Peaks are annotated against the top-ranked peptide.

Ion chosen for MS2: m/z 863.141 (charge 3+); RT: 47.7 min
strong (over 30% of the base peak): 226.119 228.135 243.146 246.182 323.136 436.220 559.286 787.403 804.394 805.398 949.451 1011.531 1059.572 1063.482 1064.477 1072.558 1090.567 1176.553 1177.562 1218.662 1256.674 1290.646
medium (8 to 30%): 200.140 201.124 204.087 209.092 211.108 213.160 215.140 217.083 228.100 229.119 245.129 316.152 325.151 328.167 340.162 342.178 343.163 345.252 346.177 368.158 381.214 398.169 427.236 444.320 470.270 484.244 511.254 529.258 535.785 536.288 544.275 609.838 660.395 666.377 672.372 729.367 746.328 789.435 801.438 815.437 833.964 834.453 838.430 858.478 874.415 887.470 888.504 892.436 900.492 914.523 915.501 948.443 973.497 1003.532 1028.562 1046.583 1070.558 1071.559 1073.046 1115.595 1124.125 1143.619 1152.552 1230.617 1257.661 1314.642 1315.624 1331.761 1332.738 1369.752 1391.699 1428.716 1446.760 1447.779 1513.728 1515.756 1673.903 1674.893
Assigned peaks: a2 (200.140), b2-NH3 (211.108), b2 (228.135), y2 (246.182), int(VES) (316.152), b3-NH3 (325.151), int(PFT-H2O) (328.167), b3 (342.178), int(NID) (343.163), y3 (345.252), int(PFT) (346.177), y4 (444.320), b4 (470.270), int(PFTVN) (559.286), y11++ (609.838), y6 (660.395), y12++ (666.377), int(PFTVNI) (672.372), y7 (789.435), b7 (815.437), y8 (888.504), b8 (914.523), y9 (1003.532), b9-NH3 (1011.531), b9 (1028.562), y19++ (1059.572), b19++ (1072.558), y10 (1090.567), y11 (1218.662), b11 (1256.674), y12 (1331.761), b12 (1369.752), y13 (1446.760), y15 (1673.903), y15 isotope (1674.893)
Hits:
1. LNNKPFTVNIDIKSDVESEVVVK (confidence 99%)
Mods: none
Chemical formula: C115H191N29O38
Calculated mass: 2586.3905 Da
Backbone bonds with an ion: 17 of 22
Source protein: Arylphorin (LOC113516268, Q24995)
Residues: 507-529
Order not shown by the fragments: L1-N2, P5-T7, S18-E19, V22-K23

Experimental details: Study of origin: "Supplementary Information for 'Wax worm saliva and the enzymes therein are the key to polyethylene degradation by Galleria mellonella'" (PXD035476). Sample species: Galleria mellonella. Sample conditions: material: saliva; time: larva; medium: beeswax. Digestion: trypsin. Spectra were acquired on Q Exactive HF.